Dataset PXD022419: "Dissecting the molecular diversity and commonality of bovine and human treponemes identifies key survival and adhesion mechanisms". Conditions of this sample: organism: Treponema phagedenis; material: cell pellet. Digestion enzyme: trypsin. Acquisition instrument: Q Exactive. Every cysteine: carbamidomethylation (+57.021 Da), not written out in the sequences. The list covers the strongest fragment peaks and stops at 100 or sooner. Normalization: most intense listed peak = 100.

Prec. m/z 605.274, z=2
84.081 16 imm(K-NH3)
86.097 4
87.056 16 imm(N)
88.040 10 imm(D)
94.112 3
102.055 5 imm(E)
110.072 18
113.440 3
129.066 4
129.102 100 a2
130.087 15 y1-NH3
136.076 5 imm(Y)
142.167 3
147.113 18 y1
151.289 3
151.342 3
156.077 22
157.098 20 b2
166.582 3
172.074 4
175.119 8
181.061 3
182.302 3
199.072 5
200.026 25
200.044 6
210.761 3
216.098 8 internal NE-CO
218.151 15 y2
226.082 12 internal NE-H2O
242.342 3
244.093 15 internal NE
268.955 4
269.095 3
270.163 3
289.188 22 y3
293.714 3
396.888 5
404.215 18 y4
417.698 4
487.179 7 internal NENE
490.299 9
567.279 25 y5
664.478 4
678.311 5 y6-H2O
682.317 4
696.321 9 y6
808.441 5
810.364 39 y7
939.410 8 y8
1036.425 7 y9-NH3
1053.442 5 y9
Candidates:
- GVNENEYDAAK (0.99)
Modified residues: none
Calculated mass: 1208.5309 Da
Matched intensity: 70%
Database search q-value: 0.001
Measured neutral mass: 1208.533 Da
Stretches of unproven order: G1-V2